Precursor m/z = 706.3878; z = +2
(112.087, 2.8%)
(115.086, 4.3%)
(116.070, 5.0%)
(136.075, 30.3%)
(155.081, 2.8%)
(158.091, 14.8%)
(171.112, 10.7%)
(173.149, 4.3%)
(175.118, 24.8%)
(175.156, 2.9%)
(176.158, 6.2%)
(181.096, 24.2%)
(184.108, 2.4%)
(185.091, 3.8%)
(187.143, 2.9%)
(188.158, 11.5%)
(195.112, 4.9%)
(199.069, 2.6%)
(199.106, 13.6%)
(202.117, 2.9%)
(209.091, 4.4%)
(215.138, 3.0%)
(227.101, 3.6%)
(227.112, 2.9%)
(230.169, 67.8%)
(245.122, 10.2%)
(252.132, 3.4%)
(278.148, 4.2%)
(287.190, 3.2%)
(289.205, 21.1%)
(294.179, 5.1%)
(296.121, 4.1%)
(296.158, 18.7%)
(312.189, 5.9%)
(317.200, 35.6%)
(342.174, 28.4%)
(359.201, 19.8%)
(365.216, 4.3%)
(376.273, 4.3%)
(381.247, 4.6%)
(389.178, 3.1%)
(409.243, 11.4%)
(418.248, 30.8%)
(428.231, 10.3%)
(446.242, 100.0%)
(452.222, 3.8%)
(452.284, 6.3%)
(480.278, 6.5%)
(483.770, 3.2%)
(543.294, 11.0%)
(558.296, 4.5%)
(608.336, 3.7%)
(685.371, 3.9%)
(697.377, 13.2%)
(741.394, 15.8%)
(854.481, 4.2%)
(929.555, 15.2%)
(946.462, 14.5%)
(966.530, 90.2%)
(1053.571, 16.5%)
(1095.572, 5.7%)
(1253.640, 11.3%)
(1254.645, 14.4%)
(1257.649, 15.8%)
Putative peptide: [+229.1629]-SEPPTLAQPSR
Confidence: almost certain, 99%
Chemical formula: C58[13C]4H103N16[15N]O20
Error: -4.2 ppm
Matched intensity: 78%
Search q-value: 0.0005
Source protein: STE20-like serine/threonine-protein kinase (Slk, O08815)
Location: 250-260
Measured neutral mass: 1410.761 Da
Order not shown by the fragments: P4-T5, A7-Q8, P9-S10
Assigned peaks: y1 (175.118), y3 (359.201), y5 (558.296), y9 (966.530), y9^2+ (483.770), y10 (1095.572), b1 (317.200), b2 (446.242), b3 (543.294), b5 (741.394), b6 (854.481), b8 (1053.571), y1-17 (158.091), y2-17 (245.122), y3-17 (342.174), b2-18 (428.231), a1 (289.205), a2 (418.248), p-18^2+ (697.377), int PT-28 (171.112), int PT-18 (181.096), int PS (185.091), int TL-28 (187.143), int PP (195.112), int PT (199.106), int EP-18 (209.091), int TL (215.138), int EP (227.101), int PPT-18 (278.148), int PTL-18 (294.179), int PPT (296.158), int PTL (312.189), int PPTL (409.243), int PPTLA (480.278), int PPTLAQ (608.336), Imm-R-17 (112.087), tag ion (230.169)

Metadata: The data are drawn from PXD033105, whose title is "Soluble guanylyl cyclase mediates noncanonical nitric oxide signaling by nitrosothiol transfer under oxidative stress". The study's record names Mus musculus and Rattus norvegicus. The study asks how soluble guanylyl cyclase (GC1) alpha subunit transfers nitrosothiols to other proteins (transnitrosation) under oxidative stress, including to oxidized thioredoxin 1 and RhoA. Cysteine S-nitrosation targets were identified by TMT-labelled quantitative proteomics with biotin-switch enrichment of modified peptides. Proteins were cut into peptides with trypsin. Instrument = Q Exactive HF.